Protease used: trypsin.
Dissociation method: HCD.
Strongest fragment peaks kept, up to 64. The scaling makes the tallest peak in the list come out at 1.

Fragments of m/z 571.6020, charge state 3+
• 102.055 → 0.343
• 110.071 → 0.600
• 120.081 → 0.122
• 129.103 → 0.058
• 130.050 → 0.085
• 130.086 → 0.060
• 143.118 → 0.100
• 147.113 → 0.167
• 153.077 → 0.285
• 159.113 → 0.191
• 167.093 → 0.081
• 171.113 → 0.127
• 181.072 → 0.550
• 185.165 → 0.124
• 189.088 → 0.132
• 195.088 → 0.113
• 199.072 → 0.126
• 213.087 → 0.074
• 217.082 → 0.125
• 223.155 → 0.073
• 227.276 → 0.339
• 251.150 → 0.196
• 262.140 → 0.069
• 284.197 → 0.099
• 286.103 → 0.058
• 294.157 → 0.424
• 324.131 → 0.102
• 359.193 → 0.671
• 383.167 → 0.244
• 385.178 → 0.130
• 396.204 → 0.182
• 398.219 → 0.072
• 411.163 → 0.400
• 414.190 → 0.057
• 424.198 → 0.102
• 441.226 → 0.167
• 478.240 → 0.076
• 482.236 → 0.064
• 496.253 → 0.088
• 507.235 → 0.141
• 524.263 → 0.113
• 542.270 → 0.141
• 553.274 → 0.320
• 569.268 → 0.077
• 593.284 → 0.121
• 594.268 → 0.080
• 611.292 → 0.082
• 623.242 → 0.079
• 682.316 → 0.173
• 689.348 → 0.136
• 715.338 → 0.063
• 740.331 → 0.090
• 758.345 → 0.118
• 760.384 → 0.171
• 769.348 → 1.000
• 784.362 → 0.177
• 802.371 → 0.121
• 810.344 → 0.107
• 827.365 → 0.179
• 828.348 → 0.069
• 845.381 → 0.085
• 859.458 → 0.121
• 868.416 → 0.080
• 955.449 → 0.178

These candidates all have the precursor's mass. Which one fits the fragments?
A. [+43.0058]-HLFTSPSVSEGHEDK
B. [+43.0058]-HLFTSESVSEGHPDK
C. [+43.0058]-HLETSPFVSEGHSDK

B, that is, [+43.0058]-HLFTSESVSEGHPDK. How many b and y ions match? 7 for A, 16 for B and 4 for C.

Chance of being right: 90%
Ions assigned: 102.055 (immonium E), 110.071 (immonium H), 120.081 (immonium F), 129.103 (y1-H2O), 130.086 (y1-NH3), 147.113 (y1), 153.077 (a1), 167.093 (int GH-CO), 181.072 (b1), 189.088 (int TS), 195.088 (int GH), 199.072 (int SE-H2O), 213.087 (int PD), 217.082 (int SE), 262.140 (y2), 294.157 (b2), 324.131 (int EGH), 359.193 (y3), 385.178 (y7++), 411.163 (int SEGH), 414.190 (b7-H2O++), 441.226 (b3), 478.240 (y4-H2O), 496.253 (y4), 507.235 (b9-H2O++), 524.263 (b4-H2O), 542.270 (b4), 553.274 (y5), 611.292 (b5-H2O), 682.316 (y6), 740.331 (b6-H2O), 758.345 (b6), 769.348 (y7), 827.365 (b7-H2O), 845.381 (b7), 868.416 (y8), 955.449 (y9)